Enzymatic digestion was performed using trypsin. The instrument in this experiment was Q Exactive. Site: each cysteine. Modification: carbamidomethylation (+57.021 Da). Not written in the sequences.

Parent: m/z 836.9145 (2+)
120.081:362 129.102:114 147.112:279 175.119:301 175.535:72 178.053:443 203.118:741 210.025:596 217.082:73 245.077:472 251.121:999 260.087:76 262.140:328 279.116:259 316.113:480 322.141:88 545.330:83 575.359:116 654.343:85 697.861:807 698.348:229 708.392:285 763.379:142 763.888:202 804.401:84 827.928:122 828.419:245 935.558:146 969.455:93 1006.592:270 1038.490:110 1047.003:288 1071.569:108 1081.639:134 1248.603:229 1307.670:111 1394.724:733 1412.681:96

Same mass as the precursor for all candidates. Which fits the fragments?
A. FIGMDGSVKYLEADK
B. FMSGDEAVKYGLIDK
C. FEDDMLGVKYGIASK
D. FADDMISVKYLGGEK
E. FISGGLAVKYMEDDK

Answer: B
Matched fragment ions of the b and y series: 4 for A, 12 for B, 2 for C, 2 for D and 4 for E.

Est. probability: 0.99
Assignments:
| m/z | ion |
|---|---|
| 120.08 | immonium F |
| 129.10 | y1-H2O |
| 147.11 | y1 |
| 217.08 | internal-DE-CO |
| 245.08 | internal-DE |
| 251.12 | a2 |
| 260.09 | internal-SGD |
| 262.14 | y2 |
| 279.12 | b2 |
| 316.11 | internal-DEA |
| 545.33 | y5 |
| 654.34 | y12++ |
| 697.86 | y13++ |
| 708.39 | y6 |
| 763.38 | y14++ |
| 935.56 | y8 |
| 1006.59 | y9 |
| 1307.67 | y12 |
| 1394.72 | y13 |